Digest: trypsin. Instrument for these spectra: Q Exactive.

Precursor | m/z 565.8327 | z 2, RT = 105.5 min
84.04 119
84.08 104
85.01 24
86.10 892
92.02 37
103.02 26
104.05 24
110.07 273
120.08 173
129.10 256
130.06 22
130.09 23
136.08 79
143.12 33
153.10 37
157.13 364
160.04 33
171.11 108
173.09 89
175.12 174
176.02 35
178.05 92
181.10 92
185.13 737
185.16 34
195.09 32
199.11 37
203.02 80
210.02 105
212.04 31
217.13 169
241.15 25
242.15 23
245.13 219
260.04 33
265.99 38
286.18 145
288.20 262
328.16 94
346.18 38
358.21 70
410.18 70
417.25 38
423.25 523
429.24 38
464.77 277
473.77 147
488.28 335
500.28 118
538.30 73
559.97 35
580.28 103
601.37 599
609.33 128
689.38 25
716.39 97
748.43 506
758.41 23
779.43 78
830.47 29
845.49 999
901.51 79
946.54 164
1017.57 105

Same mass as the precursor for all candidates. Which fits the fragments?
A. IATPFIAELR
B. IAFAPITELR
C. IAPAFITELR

A, namely IATPFIAELR.

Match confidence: high, 99%
Annotated peaks: 845.49 y7, 86.10 immonium L/I, 185.13 b2, 601.37 y5, 423.25 y7 2+, 748.43 y6, 157.13 a2, 488.28 y4, 464.77 y8-H2O 2+, 288.20 y2, 245.13 int. PF, 175.12 y1, 120.08 immonium F, 217.13 int. PF-CO, 946.54 y8, 473.77 y8 2+, 286.18 b3, 84.04 immonium E-H2O, 500.28 y9-H2O 2+, 171.11 int. TP-CO, 1017.57 y9, 328.16 int. TPF-H2O, 181.10 int. TP-H2O, 173.09 int. AT, 358.21 int. PFI, 346.18 int. TPF, 417.25 y3, 199.11 int. TP